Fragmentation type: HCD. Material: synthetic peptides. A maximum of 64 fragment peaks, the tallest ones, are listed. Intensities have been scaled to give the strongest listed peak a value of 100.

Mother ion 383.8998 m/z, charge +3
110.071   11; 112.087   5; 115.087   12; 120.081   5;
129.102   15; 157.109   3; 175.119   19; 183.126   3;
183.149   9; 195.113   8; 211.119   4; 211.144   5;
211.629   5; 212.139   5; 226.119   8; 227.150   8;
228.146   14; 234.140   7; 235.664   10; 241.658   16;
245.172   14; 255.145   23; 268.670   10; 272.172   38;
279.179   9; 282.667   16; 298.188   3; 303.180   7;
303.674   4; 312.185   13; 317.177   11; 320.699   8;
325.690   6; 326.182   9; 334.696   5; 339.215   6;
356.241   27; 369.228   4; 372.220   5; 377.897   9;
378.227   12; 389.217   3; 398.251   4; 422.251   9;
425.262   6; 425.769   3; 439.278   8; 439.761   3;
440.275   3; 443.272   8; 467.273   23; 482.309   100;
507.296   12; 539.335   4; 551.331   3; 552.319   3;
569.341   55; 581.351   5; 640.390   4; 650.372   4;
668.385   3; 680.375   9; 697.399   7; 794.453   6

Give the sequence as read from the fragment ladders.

Given a precursor m/z of 383.8998 and a charge of 3+, the neutral mass equals 1148.678 Da.

We read the y series from the C-terminus, starting from water plus a proton (19.018):
y1 175.119: +156.101 = R
y2 272.172: +97.053 = P
y4 482.309: +210.137 = maybe L/I + P; order not shown
y5 569.341: +87.032 = S
y6 697.399: +128.058 = Q
y7 794.453: +97.054 = P
The last y ion falls 355.23 short of MH+, which corresponds to unidentified residues

b series | from N-terminus | start H+ (1.007):
b2 228.146: +227.139 = maybe A + R, or L/I + N, or Q + V; order not shown
b3 356.241: +128.095 = K
b5 581.351: +225.110 = maybe P + Q; order not shown
b6 668.385: +87.034 = S

So far the sequence reads [227.139]KPQS[210.137]PR, with masses in place of the unread parts.

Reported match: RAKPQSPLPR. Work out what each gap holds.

- RA: calculated 227.138, observed 227.139
- PL: calculated 210.137, observed 210.137
Peptide mass: 1148.678 Da (calculated).

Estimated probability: 99%
What each peak is: immonium R-NH3 at 112.087, y(1)-H2O at 157.109, y(1) at 175.119, int. PL-CO at 183.149, b(2)-NH3 at 211.119, int. PL at 211.144, int. PQ at 226.119, b(4)++ at 227.150, b(2) at 228.146, y(4)++ at 241.658, y(2)-NH3 at 255.145, y(2) at 272.172, b(5)-NH3++ at 282.667, b(6)-H2O++ at 325.690, b(6)-NH3++ at 326.182, b(6)++ at 334.696, b(3)-NH3 at 339.215, b(3) at 356.241, prec-H2O+++ at 377.897, prec-NH3+++ at 378.227, y(7)-NH3++ at 389.217, b(8)++ at 439.761, y(4) at 482.309, y(5)-H2O at 551.331, y(5)-NH3 at 552.319, y(5) at 569.341, b(5) at 581.351, a(6) at 640.390, b(6)-H2O at 650.372, b(6) at 668.385, y(6)-NH3 at 680.375, y(6) at 697.399, y(7) at 794.453